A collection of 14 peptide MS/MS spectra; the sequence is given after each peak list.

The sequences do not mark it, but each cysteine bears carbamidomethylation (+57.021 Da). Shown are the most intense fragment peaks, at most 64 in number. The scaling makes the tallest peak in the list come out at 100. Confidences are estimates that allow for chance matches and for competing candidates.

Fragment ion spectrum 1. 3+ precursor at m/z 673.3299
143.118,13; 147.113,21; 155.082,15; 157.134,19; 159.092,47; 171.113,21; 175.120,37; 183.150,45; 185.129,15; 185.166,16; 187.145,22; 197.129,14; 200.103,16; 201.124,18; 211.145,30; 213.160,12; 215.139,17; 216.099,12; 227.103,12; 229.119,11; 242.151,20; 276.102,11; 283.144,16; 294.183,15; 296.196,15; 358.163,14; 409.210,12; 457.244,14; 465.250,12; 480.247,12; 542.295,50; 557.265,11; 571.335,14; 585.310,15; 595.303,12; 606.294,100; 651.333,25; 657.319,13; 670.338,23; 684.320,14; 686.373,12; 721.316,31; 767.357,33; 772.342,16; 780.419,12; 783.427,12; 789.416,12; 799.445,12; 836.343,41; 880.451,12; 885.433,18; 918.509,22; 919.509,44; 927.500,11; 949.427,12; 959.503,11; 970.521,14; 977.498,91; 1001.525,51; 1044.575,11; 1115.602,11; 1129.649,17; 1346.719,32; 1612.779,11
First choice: AGAIDELLASGALDDPSGM(+15.99)AK 90%
Modifications: oxidation on M19
Calculated mass: 2016.9674 Da
Precursor error: +0.2 ppm
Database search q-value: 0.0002
Residues whose order the peaks leave open: A1-A3, I4-E6, A9-A12, P16-A20
Assignments: {"y6": 606.294, "y6-CH4SO": 542.295, "y8": 836.343, "y7": 721.316, "b7": 670.338, "y1": 147.113, "internal GAI": 242.151, "y9-CH4SO": 885.433, "y2-NH3": 201.124, "y8-CH4SO": 772.342, "b3": 200.103, "internal IDE": 358.163, "y7-CH4SO": 657.319, "internal ASG": 216.099, "y9": 949.427, "b8": 783.427, "internal GM(+15.99)A": 276.102, "b6": 557.265}

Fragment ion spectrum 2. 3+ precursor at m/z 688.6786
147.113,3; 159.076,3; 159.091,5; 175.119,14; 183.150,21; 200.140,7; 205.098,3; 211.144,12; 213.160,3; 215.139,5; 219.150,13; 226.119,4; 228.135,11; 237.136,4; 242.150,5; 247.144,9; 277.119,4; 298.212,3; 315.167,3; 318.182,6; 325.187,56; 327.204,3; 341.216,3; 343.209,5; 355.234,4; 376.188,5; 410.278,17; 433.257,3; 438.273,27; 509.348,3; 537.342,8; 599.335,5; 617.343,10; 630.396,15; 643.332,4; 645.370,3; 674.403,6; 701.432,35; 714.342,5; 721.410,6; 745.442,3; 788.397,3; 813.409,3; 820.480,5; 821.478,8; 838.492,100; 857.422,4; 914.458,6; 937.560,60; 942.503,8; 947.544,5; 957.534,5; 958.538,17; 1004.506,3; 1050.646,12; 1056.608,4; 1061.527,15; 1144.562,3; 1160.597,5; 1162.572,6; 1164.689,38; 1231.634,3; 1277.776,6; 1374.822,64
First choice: VFEITGADAVFTVHDSLDK 90%
Modifications: none
Calculated mass: 2063.0211 Da
Precursor error: -3.5 ppm
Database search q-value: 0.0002
Residues whose order the peaks leave open: V1-F2, I4-D8, H14-D18
Assignments: {"y9": 1061.527, "a2": 219.150, "b2": 247.144, "y8": 914.458, "y6": 714.342, "b3": 376.188, "y10": 1160.597, "y11": 1231.634, "y1": 147.113, "y7": 813.409}

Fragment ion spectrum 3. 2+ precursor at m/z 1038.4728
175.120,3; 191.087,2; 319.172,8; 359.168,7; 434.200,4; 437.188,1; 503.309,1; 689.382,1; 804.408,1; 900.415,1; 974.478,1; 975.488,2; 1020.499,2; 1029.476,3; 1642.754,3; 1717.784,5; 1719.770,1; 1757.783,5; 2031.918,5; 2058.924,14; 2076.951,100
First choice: RSDGTPQASPLTCGVDDSGR 90%
Modifications: only the fixed ones
Calculated mass: 2074.9338 Da
Precursor error: -1.3 ppm
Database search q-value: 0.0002
Residues whose order the peaks leave open: R1-D3, G4-S9, P10-D16, S18-G19
Assignments: {"y3": 319.172, "b3": 359.168, "y17": 1717.784, "b17": 1757.783, "y4": 434.200, "b16": 1642.754, "y1": 175.120, "prec-H2O 2+": 1029.476, "b9": 900.415}

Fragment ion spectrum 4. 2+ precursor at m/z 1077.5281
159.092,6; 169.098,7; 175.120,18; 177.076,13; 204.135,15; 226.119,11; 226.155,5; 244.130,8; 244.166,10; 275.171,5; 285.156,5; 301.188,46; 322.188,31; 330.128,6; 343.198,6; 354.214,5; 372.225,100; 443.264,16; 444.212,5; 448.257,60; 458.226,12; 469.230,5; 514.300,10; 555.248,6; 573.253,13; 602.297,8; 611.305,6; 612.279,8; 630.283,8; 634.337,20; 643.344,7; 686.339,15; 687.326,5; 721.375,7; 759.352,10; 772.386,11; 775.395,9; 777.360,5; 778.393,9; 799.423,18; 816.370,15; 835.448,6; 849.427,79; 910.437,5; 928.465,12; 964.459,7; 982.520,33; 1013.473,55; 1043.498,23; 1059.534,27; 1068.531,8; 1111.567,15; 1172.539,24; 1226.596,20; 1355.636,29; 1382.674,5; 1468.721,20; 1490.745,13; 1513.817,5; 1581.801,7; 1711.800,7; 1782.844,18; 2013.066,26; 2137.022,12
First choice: KDVDDLLEDEPIEEAAPAGK 99%
Modifications: none
Calculated mass: 2153.0376 Da
Precursor error: +1.9 ppm
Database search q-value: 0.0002
Residues whose order the peaks leave open: P11-I12, G19-K20
Assignments: {"y4": 372.225, "y19 2+": 1013.473, "y10": 982.520, "y13": 1355.636, "b10": 1172.539, "b9": 1043.498, "y12": 1226.596, "y14": 1468.721, "b7": 799.423, "b16": 1782.844, "y5": 443.264, "y2": 204.135, "b6": 686.339, "y11": 1111.567, "b5": 573.253, "b8": 928.465, "b4": 458.226, "y8": 772.386, "b2-H2O": 226.119, "y6": 514.300, "b2": 244.130, "prec-H2O 2+": 1068.531, "y15": 1581.801, "b15": 1711.800, "y7": 643.344, "internal AP": 169.098, "b3": 343.198, "internal PIEEAA": 611.305, "b5-H2O": 555.248, "internal EPIE": 469.230, "y4-H2O": 354.214, "y3": 275.171, "b12": 1382.674}

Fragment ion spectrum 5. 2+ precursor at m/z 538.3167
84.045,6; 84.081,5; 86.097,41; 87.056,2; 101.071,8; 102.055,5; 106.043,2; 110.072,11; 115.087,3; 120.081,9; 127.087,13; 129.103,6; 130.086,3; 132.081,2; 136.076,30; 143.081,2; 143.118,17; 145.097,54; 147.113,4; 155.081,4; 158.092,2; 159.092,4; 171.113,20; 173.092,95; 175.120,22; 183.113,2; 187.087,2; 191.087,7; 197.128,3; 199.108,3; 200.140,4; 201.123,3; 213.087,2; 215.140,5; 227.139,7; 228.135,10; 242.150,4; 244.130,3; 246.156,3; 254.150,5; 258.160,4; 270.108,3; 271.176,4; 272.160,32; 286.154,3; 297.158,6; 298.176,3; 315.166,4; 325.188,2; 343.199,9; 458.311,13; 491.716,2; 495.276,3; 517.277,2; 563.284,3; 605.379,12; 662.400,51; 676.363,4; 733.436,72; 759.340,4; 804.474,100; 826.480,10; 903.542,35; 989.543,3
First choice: TAVAAGFGLLR 99%
Modifications: none
Calculated mass: 1074.6186 Da
Precursor error: +0.2 ppm
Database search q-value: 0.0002
Residues whose order the peaks leave open: T1-A2, G8-L10
Assignments: {"y8": 804.474, "b2": 173.092, "y7": 733.436, "a2": 145.097, "y6": 662.400, "L/I immonium": 86.097, "y9": 903.542, "b3": 272.160, "y1": 175.120, "internal AV": 171.113, "internal AV-CO": 143.118, "y4": 458.311, "y5": 605.379, "F immonium": 120.081, "b4": 343.199, "b3-H2O": 254.150, "y2-NH3": 271.176, "b2-H2O": 155.081, "internal AVA": 242.150, "internal AA-CO": 115.087, "y1-NH3": 158.092, "b4-H2O": 325.188, "internal AA": 143.081}

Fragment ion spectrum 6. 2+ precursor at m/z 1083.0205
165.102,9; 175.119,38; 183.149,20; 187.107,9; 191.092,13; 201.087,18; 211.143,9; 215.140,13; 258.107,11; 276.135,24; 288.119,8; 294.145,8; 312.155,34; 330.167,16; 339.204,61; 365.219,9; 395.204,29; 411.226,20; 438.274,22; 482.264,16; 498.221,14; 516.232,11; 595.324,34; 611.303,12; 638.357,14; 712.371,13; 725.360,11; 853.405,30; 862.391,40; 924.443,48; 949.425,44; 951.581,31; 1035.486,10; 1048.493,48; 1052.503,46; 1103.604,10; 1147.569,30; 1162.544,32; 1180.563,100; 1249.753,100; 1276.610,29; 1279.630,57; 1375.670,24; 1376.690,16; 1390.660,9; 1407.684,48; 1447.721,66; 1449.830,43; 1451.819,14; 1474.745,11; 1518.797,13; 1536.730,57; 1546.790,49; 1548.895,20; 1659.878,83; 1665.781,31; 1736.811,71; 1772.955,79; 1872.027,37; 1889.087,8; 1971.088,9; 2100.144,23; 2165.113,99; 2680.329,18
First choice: ELSVAEEQVQQAEESLGYR 99%
Modifications: none
Calculated mass: 2164.0284 Da
Precursor error: -0.9 ppm
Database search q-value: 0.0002
Residues whose order the peaks leave open: E1-S3, S15-L16, G17-Y18
Assignments: {"y10": 1180.563, "y15": 1736.811, "y11": 1279.630, "y13": 1536.730, "y8": 924.443, "y12": 1407.684, "y9": 1052.503, "y1": 175.119, "y5": 595.324, "b3-H2O": 312.155, "y10-H2O": 1162.544, "y14": 1665.781, "y7": 853.405, "y3": 395.204, "b4-H2O": 411.226, "b3": 330.167, "b5-H2O": 482.264, "a2": 215.140, "b6-H2O": 611.303, "y12-NH3": 1390.660}

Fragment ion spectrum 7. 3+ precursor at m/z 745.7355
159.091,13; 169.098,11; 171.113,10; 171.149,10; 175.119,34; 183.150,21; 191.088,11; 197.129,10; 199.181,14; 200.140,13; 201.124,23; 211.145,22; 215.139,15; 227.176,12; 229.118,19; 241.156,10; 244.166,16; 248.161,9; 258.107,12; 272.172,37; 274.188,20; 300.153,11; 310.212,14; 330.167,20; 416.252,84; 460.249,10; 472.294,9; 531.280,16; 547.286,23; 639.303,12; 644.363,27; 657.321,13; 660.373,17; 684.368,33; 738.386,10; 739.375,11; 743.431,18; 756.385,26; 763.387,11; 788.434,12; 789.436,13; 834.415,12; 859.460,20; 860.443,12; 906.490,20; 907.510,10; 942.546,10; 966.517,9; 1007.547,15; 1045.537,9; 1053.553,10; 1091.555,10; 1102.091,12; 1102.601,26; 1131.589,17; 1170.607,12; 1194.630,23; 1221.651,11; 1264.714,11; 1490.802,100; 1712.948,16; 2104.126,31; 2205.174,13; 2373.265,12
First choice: VEQAATGVPIVYTYVLDPATK 99%
Modifications: none
Calculated mass: 2234.1835 Da
Precursor error: +0.5 ppm
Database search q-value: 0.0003
Residues whose order the peaks leave open: V1-E2, Q3-G7, P9-I10, P18-A19, T20-K21
Assignments: {"y4": 416.252, "y6": 644.363, "b8": 756.385, "a2": 201.124, "y8": 906.490, "b2": 229.118, "y7": 743.431, "y5": 531.280, "y9": 1007.547, "internal VPI": 310.212, "b7": 657.321, "y10": 1170.607, "b7-H2O": 639.303, "b8-H2O": 738.386, "y2": 248.161, "b10": 966.517}

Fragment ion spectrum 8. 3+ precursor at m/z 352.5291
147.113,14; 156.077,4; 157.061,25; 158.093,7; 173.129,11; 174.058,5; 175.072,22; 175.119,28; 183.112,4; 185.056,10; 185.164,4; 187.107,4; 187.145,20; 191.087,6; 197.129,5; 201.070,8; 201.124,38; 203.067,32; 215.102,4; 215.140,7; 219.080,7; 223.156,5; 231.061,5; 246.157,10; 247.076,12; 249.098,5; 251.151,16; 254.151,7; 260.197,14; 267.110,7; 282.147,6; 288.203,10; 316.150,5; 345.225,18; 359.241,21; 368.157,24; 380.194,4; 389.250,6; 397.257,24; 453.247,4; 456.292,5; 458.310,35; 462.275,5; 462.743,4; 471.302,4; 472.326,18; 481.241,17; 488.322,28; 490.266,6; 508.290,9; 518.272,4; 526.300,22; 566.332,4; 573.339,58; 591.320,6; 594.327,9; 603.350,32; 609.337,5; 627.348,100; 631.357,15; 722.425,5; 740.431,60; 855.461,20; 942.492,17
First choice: ISDLTEHLK 99%
Modifications: none
Calculated mass: 1054.5659 Da
Precursor error: -0.4 ppm
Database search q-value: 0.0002
Residues whose order the peaks leave open: none
Assignments: {"y5": 627.348, "y6": 740.431, "b2": 201.124, "y3": 397.257, "internal TEH": 368.157, "y4": 526.300, "y7": 855.461, "y8": 942.492, "internal LTEH": 481.241, "y1": 147.113, "y2": 260.197, "a2": 173.129, "y4-H2O": 508.290, "y5-H2O": 609.337, "b3": 316.150, "y6-H2O": 722.425, "internal EHL": 380.194, "b2-H2O": 183.112, "y8-H2O 2+": 462.743}

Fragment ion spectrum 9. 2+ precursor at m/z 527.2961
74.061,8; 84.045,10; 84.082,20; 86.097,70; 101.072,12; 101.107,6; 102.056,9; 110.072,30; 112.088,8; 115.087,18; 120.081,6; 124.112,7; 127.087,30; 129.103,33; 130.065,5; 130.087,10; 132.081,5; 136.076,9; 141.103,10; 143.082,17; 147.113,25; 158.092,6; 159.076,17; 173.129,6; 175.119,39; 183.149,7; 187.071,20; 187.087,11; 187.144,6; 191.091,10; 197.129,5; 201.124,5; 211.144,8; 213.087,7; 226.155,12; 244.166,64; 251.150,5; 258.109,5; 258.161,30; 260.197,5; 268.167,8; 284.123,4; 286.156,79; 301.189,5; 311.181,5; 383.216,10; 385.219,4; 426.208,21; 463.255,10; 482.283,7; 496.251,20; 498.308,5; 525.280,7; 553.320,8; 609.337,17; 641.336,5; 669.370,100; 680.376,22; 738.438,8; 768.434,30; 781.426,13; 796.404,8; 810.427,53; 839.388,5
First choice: VWVPGRDPK 99%
Modifications: none
Calculated mass: 1052.5767 Da
Precursor error: +0.9 ppm
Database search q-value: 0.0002
Residues whose order the peaks leave open: V1-W2, P4-D7
Assignments: {"y6": 669.370, "b2": 286.156, "y2": 244.166, "b7": 810.427, "y1-H2O": 129.103, "a2": 258.161, "y7": 768.434, "y1": 147.113, "internal PGRD": 426.208, "K-NH3 immonium": 84.082, "y2-H2O": 226.155, "y1-NH3": 130.087, "R-NH3 immonium": 112.088, "K immonium": 101.107, "internal PGR": 311.181}

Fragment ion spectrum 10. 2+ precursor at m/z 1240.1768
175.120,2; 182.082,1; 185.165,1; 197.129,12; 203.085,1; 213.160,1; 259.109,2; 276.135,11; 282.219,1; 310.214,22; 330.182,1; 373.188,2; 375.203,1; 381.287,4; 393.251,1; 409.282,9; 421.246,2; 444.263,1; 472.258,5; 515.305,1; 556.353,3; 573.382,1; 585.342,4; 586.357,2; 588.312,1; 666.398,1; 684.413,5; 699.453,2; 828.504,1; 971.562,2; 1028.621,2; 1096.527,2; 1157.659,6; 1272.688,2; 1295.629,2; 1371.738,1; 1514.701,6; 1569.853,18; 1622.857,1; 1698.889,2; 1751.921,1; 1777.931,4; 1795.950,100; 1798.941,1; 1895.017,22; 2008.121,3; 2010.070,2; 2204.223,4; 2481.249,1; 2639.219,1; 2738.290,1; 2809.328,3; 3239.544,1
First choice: FQPVIVPEPTVDETVEILQGLR 99%
Modifications: none
Calculated mass: 2478.3370 Da
Precursor error: +0.8 ppm
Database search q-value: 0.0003
Residues whose order the peaks leave open: F1-Q2, P9-V11, T14-V15, I17-L21
Assignments: {"y16": 1795.950, "internal PVI": 310.214, "y17": 1895.017, "y14": 1569.853, "internal PV": 197.129, "b2": 276.135, "internal PVIV": 409.282, "y10": 1157.659, "b6": 684.413, "b4": 472.258, "b5": 585.342, "y20": 2204.223, "y16-H2O": 1777.931, "y18": 2008.121, "y11": 1272.688, "b3": 373.188, "y1": 175.120, "y15": 1698.889, "y6": 699.453, "b2-NH3": 259.109, "y9": 1028.621, "y7": 828.504, "a4": 444.263, "b6-H2O": 666.398, "internal VI": 213.160, "internal VI-CO": 185.165}

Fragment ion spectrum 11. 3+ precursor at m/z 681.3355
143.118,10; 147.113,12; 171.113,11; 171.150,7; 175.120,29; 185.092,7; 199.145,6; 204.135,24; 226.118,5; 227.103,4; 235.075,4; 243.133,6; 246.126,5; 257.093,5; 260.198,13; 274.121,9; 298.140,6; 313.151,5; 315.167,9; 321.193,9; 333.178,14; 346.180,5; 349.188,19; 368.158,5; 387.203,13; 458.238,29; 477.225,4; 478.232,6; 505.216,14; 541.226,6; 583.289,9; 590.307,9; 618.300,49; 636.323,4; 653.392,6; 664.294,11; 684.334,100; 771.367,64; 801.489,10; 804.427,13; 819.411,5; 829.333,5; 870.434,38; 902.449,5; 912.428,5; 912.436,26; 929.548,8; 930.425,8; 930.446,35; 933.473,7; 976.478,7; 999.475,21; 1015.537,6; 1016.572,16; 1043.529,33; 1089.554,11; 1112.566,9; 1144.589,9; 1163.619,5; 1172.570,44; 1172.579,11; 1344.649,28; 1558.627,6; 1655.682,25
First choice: TEHHLPSQLEVSPEAPDR 99%
Modifications: none
Calculated mass: 2040.9865 Da
Precursor error: -0.9 ppm
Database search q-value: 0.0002
Residues whose order the peaks leave open: T1-H3, P6-Q8, P13-E14, P16-D17
Assignments: {"y6": 684.334, "y7": 771.367, "b5": 618.300, "b10": 1172.570, "y8": 870.434, "b8": 930.446, "b9": 1043.529, "y1": 175.120, "y4": 458.238, "b8-H2O": 912.436, "y9": 999.475, "b4": 505.216, "y3": 387.203, "a5": 590.307, "y10": 1112.566, "internal PS": 185.092, "internal LE": 243.133, "a9": 1015.537, "internal PEA": 298.140, "a8": 902.449, "internal PSQ": 313.151, "b3": 368.158, "b15-H2O 2+": 819.411, "b11 2+": 636.323, "a4": 477.225, "internal PE": 227.103}

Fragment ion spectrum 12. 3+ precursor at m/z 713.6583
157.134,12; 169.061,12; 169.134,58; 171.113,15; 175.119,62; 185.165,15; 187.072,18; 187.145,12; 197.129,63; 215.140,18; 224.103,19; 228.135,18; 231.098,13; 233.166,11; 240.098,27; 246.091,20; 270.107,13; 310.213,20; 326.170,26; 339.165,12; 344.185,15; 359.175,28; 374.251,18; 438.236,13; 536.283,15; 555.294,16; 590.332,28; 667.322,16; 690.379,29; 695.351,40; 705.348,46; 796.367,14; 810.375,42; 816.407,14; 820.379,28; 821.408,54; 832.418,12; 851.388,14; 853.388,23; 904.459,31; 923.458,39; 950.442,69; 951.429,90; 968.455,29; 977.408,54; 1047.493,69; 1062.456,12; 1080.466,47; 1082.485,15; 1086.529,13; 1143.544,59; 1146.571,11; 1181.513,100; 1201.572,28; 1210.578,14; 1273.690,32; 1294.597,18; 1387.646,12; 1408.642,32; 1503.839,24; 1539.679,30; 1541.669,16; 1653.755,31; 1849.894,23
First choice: EQVEEHWGPPPGEMFVDR 99%
Modifications: none
Calculated mass: 2137.9527 Da
Precursor error: +0.2 ppm
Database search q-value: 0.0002
Residues whose order the peaks leave open: E1-E4, E5-H6, G8-P9, F15-D17
Assignments: {"y9": 1047.493, "y8": 950.442, "y1": 175.119, "b8-H2O": 977.408, "y14": 1653.755, "y11": 1201.572, "b2-H2O": 240.098, "y7": 853.388, "y5": 667.322, "y4": 536.283, "y6": 796.367, "b3-H2O": 339.165, "y12": 1387.646}

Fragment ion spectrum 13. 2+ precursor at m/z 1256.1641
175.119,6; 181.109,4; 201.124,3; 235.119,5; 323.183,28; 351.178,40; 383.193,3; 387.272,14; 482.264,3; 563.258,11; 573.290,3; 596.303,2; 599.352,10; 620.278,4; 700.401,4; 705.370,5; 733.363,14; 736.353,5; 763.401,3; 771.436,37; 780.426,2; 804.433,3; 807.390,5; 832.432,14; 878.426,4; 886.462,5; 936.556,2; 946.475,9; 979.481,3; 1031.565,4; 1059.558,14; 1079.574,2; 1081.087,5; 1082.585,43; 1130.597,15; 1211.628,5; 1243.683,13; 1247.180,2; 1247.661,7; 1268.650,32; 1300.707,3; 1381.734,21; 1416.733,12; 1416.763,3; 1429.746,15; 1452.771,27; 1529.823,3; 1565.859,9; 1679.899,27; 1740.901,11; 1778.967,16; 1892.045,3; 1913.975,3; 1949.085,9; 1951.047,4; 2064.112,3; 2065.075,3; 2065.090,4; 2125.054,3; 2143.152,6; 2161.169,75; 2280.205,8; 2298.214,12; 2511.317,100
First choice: AAAHPDGLVNLALGEPVDATPDVLR 99%
Modifications: none
Calculated mass: 2510.3129 Da
Precursor error: +0.3 ppm
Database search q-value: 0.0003
Residues whose order the peaks leave open: P16-V17, P21-D22, V23-L24
Assignments: {"prec": 2511.317, "y21": 2161.169, "y10": 1082.585, "b4": 351.178, "y7": 771.436, "y12": 1268.650, "a4": 323.183, "y16": 1679.899, "y14": 1452.771, "y13": 1381.734, "y17": 1778.967, "b15": 1429.746, "b12": 1130.597, "y3": 387.272, "b11": 1059.558, "b9": 832.432, "b8": 733.363, "b13": 1243.683, "y22": 2298.214, "b6": 563.258, "b18": 1740.901, "y5": 599.352, "b10": 946.475, "y15": 1565.859, "y19": 1949.085, "y22-H2O": 2280.205, "prec-NH3 2+": 1247.661, "y1": 175.119, "y21-H2O": 2143.152, "a8": 705.370, "y21 2+": 1081.087, "y8": 886.462, "y11": 1211.628, "internal HP": 235.119, "y6": 700.401, "b7": 620.278, "a11": 1031.565, "y18": 1892.045, "internal PDGL": 383.193, "b17-H2O 2+": 804.433, "b22": 2125.054, "b14": 1300.707, "internal PDGLV": 482.264, "y20": 2064.112, "internal PDGLVN": 596.303}

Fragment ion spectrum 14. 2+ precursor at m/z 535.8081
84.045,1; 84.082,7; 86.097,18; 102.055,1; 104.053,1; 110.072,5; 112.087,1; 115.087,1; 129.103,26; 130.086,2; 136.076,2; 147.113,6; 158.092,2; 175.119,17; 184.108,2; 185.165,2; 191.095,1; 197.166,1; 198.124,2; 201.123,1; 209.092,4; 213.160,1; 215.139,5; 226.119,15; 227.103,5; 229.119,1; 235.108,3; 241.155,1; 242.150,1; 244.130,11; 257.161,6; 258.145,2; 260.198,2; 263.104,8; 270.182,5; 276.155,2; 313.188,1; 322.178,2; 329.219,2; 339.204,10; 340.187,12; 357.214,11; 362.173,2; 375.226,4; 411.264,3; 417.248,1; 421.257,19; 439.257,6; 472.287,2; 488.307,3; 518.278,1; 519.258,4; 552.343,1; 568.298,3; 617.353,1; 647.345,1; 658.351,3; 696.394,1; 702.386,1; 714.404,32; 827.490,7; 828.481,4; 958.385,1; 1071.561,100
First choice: DKLPELVEK 99%
Modifications: none
Calculated mass: 1069.6019 Da
Precursor error: -0.3 ppm
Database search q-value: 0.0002
Residues whose order the peaks leave open: D1-K2
Assignments: {"y6": 714.404, "y1-H2O": 129.103, "L/I immonium": 86.097, "b2-H2O": 226.119, "b3-NH3": 340.187, "b2": 244.130, "b3": 357.214, "b3-H2O": 339.204, "y7": 827.490, "K-NH3 immonium": 84.082, "y1": 147.113, "internal PELV": 439.257, "b2-NH3": 227.103, "y3": 375.226, "y4": 488.307, "internal PELVE": 568.298, "y2": 276.155, "y2-H2O": 258.145, "y1-NH3": 130.086, "a3": 329.219, "y5": 617.353, "E immonium": 102.055, "b6": 696.394, "E-H2O immonium": 84.045}

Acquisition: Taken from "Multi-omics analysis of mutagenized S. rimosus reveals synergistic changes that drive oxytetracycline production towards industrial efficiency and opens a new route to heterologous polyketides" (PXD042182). Organism of origin: Streptomyces rimosus subsp. rimosus. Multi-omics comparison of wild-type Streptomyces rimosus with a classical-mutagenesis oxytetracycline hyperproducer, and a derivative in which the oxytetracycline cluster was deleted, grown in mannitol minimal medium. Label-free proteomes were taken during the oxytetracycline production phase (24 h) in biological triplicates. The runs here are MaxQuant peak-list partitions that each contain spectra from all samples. Digestion was done with trypsin. What were the spectra measured on? Q Exactive HF. Note that fragments of known charge are reported as if singly charged.